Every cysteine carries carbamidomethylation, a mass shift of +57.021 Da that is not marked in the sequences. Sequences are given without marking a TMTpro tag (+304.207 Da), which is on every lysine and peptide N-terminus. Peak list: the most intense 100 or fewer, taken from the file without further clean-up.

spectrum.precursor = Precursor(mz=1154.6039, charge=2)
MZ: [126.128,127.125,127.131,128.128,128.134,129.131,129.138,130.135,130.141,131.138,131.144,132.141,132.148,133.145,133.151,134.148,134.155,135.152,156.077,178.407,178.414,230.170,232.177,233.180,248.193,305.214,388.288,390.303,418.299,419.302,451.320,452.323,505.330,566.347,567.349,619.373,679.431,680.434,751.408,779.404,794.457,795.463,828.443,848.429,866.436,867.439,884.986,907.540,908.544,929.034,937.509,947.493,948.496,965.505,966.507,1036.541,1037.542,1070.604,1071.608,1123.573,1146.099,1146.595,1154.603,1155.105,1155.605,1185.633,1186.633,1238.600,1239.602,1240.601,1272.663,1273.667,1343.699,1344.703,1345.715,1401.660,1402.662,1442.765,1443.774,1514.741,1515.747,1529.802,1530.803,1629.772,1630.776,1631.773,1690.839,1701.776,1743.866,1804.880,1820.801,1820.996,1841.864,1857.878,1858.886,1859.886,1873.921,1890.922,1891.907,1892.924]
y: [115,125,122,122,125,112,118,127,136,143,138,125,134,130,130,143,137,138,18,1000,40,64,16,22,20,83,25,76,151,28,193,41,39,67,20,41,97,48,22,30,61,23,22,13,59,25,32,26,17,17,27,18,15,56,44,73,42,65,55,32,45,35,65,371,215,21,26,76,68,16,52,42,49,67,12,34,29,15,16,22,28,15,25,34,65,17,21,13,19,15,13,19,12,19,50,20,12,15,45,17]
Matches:
- ISNCSVASDYLDLDK | 99%
Modified residues: only the fixed ones; Precursor error: +0.8 ppm; Intensity explained: 69%; Bond coverage: 14 of 14; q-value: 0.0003; Organism: Homo sapiens; Observed mass: 2307.193 Da; Specificity: one end was not made by the enzyme
Peak labels:
y1	451.320
b1	418.299
reporter ion	134.148
reporter ion	131.138
reporter ion	131.144
reporter ion	135.152
reporter ion	134.155
reporter ion	130.141
reporter ion	132.148
reporter ion	133.145
reporter ion	133.151
reporter ion	130.135
reporter ion	127.125
reporter ion	128.134
reporter ion	132.141
reporter ion	128.128
reporter ion	127.131
reporter ion	129.138
reporter ion	126.128
reporter ion	129.131
y3	679.431
tag ion	305.214
b9	1238.600
a1	390.303
b7	1036.541
b9 M+1	1239.602
y9 M+1	1344.703
y2	566.347
b12 M+1	1630.776
precursor 2+	1154.603
y6	1070.604
y4	794.457
b5	866.436
b6	965.505
y6 M+1	1071.608
y8	1272.663
y9	1343.699
y3 M+1	680.434
precursor-NH3 2+	1146.099
b6 M+1	966.507
y8 M+1	1273.667
b7 M+1	1037.542
b3	619.373
y1 M+1	452.323
b2	505.330
precursor-NH3 2+ M+1	1146.595
b12	1629.772
b10	1401.660
b8	1123.573
b4	779.404
b10 M+1	1402.662
b11 M+1	1515.747
b1 M+1	419.302
a6	937.509
y5	907.540
y7 M+1	1186.633
y11 M+1	1530.803
b5 M+1	867.439
y4 M+1	795.463
b11	1514.741
a4	751.408
y7	1185.633
y2 M+1	567.349
b14	1857.878
b6-H2O	947.493
b12 M+2	1631.773
y5 M+1	908.544
y10 M+1	1443.774
b9 M+2	1240.601
y10	1442.765
b6-H2O M+1	948.496
y11	1529.802
y14	1890.922
b5-H2O	848.429
y9 M+2	1345.715

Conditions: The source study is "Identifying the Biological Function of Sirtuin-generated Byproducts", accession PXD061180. The sample was sourced from Homo sapiens. Experimental condition: strain: HCT116; material: cell lysate; extract: soluble fraction after 48-58 °C heat gradient; multiplexed treatments: water control, O-acetyl-ADP-ribose, ADP-ribose, nicotinamide, NAD, AMP (1 mM each). Proteins were digested with trypsin. Recorded with HCD fragmentation (instrument: Orbitrap Fusion Lumos).